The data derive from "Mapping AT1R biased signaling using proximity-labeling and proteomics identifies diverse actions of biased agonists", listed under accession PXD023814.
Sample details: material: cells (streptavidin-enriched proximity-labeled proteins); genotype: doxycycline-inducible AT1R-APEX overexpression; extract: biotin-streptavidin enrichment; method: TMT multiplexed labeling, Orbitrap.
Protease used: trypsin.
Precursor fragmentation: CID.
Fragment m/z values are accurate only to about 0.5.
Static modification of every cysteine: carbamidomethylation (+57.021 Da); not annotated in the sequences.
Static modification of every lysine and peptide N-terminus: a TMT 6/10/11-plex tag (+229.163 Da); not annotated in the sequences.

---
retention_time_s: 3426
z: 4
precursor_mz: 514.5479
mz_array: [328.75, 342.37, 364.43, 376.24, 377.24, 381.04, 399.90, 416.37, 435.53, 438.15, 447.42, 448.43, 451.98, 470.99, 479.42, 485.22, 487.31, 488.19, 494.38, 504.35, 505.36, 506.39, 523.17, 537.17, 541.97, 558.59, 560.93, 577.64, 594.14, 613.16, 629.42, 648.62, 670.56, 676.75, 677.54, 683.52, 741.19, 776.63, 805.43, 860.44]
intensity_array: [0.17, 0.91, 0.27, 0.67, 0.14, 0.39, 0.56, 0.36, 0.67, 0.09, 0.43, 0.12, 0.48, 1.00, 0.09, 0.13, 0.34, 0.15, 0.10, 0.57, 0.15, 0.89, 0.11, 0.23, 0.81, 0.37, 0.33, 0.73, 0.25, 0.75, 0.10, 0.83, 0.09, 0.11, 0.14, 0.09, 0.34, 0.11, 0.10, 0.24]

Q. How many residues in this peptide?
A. The peptide is 22 residues long.

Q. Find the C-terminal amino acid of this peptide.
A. That is lysine (K).

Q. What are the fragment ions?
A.
- 506.39: b11++
- 648.62: b15++
- 541.97: b12++
- 613.16: b14++
- 577.64: b13++
- 376.24: y1
- 504.35: y3
- 447.42: y2
- 558.59: y12++
- 416.37: y8++
- 741.19: b18++
- 594.14: y13++
- 505.36: y3 isotope
- 377.24: y1 isotope
- 448.43: y2 isotope
- 523.17: y11++
- 776.63: b19++
- 676.75: b16++
- 629.42: y14++
- 805.43: b20++

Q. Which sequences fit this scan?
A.
1. AAAAAAAAAAAAAAAGAGAGAK | 99%

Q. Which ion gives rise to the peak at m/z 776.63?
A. Identity of m/z 776.63: b19++ - the first 19 residues (AAAAAAAAAAAAAAAGAGA), charge 2+.

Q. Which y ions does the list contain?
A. y1, y2, y3, y8, y11, y12, y13 and y14.

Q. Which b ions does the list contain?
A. b11, b12, b13, b14, b15, b16, b18, b19 and b20.

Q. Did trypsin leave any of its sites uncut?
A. No missed cleavages.